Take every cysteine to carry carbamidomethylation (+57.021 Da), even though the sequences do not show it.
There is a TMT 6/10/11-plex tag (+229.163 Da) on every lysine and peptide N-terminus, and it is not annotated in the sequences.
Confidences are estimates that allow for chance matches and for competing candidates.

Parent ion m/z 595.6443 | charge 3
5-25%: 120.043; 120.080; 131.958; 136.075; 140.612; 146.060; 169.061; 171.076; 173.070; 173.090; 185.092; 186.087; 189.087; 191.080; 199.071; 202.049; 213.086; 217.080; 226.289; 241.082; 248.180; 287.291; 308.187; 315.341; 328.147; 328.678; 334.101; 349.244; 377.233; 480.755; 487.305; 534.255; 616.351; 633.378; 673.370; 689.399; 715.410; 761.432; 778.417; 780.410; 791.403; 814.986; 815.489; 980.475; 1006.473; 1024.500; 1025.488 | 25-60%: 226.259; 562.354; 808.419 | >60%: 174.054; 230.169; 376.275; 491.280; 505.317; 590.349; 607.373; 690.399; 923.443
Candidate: FNVW(diox)DTAGQEK
Match probability: 90%
Could also be: none close
Intensity explained: 64% | Backbone bonds with an ion: 10 of 10 | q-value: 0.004 | Protein: GTP-binding nuclear protein Ran (RAN, P62826) | Protein positions: 61-71 | Taxon: Homo sapiens | Stretches of unproven order: none
Ion assignments: {"120.080": "imm F", "173.090": "int(TA)", "186.087": "int(GQ)", "189.087": "int(DT-CO)", "199.071": "int(DT-H2O)", "217.080": "int(DT)", "230.169": "intact tag", "308.187": "y3-H2O 2+", "334.101": "int(W(diox)D)", "349.244": "a1", "376.275": "y1", "377.233": "b1", "487.305": "y2-H2O", "491.280": "b2", "505.317": "y2", "562.354": "a3", "590.349": "b3", "616.351": "y3-NH3", "633.378": "y3", "673.370": "y4-NH3", "690.399": "y4", "761.432": "y5", "808.419": "b4", "923.443": "b5", "1006.473": "b6-H2O", "1024.500": "b6"}

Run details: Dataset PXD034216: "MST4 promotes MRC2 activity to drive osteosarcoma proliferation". Origin (species): Homo sapiens. Conditions of this sample: strain: SaOS-2; material: osteosarcoma cells; tmt mix: MST4 overexpression and empty vector control, three replicates each. Proteolytic enzyme: trypsin. Spectra from Orbitrap Fusion, fragmentation method HCD.